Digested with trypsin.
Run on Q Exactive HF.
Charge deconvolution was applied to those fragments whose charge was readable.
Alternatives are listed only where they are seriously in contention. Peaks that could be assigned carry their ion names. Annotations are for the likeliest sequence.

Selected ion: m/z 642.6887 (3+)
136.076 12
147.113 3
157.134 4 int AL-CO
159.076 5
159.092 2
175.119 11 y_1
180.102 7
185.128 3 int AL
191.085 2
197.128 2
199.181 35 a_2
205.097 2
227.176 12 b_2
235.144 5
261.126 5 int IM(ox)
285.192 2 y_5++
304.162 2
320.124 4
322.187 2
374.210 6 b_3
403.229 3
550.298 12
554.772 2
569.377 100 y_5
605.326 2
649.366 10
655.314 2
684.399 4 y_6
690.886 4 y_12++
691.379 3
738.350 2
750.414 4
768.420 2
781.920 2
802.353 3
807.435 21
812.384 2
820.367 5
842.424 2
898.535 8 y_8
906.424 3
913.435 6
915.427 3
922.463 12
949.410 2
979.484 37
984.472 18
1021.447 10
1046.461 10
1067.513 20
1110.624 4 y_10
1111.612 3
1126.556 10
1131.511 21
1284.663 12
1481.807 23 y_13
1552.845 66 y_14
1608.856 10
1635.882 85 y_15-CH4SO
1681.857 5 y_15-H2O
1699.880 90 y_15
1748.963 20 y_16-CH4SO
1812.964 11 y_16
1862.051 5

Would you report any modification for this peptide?
Yep: oxidation on M3.

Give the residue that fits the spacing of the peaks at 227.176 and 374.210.
The distance between the peaks is 147.034, which fits the residue mass of methionine (M) with oxidation, 147.035.

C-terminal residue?
Arginine, R.

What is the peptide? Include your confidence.
1) IIM(ox)ATNRPDTLDPALLR [0.99]

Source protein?
AAA+ ATPase domain-containing protein (SMACR_00315, A0A8S9A1C7), residues 276 to 292.

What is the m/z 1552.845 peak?
m/z 1552.845 is assigned as y_14, that is, the last 14 residues (ATNRPDTLDPALLR), charge 1+.

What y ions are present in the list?
y1, y5, y6, y8, y10, y12, y13, y14, y15 and y16.

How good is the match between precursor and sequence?
Taking 642.6874 as the calculated m/z, the error equals +2.0 ppm.